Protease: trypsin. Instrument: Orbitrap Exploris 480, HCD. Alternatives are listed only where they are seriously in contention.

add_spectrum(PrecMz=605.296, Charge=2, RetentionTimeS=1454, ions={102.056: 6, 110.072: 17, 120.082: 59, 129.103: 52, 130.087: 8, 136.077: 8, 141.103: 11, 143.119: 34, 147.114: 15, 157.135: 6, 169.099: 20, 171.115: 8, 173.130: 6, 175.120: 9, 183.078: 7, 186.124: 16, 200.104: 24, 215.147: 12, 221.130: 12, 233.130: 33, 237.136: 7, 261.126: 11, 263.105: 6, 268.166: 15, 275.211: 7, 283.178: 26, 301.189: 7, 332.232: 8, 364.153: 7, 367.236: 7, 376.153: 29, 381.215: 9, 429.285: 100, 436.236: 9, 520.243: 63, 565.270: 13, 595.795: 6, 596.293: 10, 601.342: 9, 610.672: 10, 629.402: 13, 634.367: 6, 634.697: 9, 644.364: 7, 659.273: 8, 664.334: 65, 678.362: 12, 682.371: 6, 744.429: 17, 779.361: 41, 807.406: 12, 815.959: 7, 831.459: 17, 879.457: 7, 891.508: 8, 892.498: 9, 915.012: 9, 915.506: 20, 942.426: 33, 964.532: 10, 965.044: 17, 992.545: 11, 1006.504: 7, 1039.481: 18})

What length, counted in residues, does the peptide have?
It contains 11 residues.

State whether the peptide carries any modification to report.
No, there is none to report.

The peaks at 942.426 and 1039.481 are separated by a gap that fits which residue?
The peaks are 97.055 apart, matching proline (P) with residue mass 97.053.

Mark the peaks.
y1 at 147.114; y3 at 381.215; y6 at 664.334; y7 at 779.361; y8 at 942.426; y9 at 1039.481; y9(2+) at 520.243; b2 at 171.115; b3 at 268.166; y1-H2O at 129.103; y1-NH3 at 130.087; a2 at 143.119; prec-H2O(2+) at 596.293; int(PYD) at 376.153; int(PYDPAD) at 659.273; Imm-Y at 136.077

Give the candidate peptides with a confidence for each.
1. GIPYDPADYAK (almost certain)

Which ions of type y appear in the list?
y1, y3, y6, y7, y8 and y9.